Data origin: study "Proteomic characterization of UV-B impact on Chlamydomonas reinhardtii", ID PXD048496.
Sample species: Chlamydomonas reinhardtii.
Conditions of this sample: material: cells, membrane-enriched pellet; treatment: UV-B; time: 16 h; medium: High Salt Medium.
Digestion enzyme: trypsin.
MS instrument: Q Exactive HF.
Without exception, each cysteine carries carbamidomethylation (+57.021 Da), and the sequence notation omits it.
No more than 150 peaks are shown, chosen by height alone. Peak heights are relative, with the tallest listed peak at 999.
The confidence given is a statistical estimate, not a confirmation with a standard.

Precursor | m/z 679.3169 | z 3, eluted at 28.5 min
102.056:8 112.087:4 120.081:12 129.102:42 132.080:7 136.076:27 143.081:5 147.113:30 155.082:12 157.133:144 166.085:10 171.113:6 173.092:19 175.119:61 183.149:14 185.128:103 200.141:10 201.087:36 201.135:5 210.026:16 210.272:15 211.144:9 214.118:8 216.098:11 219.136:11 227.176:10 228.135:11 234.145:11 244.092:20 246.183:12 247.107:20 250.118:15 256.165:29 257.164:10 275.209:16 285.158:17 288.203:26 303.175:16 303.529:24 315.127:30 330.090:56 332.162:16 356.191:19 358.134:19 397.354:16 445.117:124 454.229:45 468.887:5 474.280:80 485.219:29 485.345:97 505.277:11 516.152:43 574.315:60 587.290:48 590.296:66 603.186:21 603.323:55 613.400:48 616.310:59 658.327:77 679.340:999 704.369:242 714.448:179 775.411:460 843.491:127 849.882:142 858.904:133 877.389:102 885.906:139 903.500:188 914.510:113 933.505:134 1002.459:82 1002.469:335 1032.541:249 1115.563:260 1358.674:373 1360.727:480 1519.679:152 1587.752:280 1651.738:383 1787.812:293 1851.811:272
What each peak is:
- 175.12: y_1 +R
- 288.20: y_2 +L
- 474.28: y_3 +W
- 603.32: y_4 +E
- 704.37: y_5 +T
- 775.41: y_6 +A
- 903.50: y_7 +K
- 1032.54: y_8 +E
- 590.30: y_9++ +M(ox)
- 1651.74: y_13
- 1851.81: y_15 +AE
- 185.13: b_2 +AL
- 256.17: b_3 +A
- 1519.68: y_12-H2O
- 1787.81: y_15-CH4SO
- 157.13: a_2
- 315.13: internal-AEN
- 358.13: internal-NEN
- 102.06: Imm-E
- 112.09: Imm-R-NH3
Possible peptides:
  ALAENENDM(ox)EKATEWLR (prob. 99%)
Modified residues: oxidation on M9
Monoisotopic mass: 2034.9317 Da
Share of listed intensity explained: 36%
Bond coverage: 12 of 16
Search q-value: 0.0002
Stretches of unproven order: A1-L2, N5-D8